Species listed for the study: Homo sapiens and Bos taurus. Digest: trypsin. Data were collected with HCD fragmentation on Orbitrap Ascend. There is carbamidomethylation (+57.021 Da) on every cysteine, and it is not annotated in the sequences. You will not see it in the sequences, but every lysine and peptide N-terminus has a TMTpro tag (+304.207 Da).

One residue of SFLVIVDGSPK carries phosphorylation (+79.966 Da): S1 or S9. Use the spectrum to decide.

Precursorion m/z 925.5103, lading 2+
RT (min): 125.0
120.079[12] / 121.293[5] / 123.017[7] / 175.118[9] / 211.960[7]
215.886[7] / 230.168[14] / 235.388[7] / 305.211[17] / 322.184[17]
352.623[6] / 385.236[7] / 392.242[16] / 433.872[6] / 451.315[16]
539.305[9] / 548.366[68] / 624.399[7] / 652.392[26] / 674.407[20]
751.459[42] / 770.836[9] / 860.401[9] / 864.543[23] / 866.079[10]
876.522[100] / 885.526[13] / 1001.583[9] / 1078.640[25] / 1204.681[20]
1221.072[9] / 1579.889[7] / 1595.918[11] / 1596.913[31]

S9 bears the modification, and the peptide is SFLVIVDGS(ph)PK. b3 at 652.392, b4 at 751.459 and b7 at 1078.640 will fit S9 but will not fit S1.

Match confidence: very high
Ions assigned:
120.079	Imm-F
305.211	cleaved tag
392.242	b1
451.315	y1
539.305	b2
548.366	y2
624.399	a3
652.392	b3
674.407	y4-H3PO4
751.459	b4
864.543	b5
876.522	parent-H3PO4 2+
1001.583	y7-H3PO4
1078.640	b7
1204.681	b9-H3PO4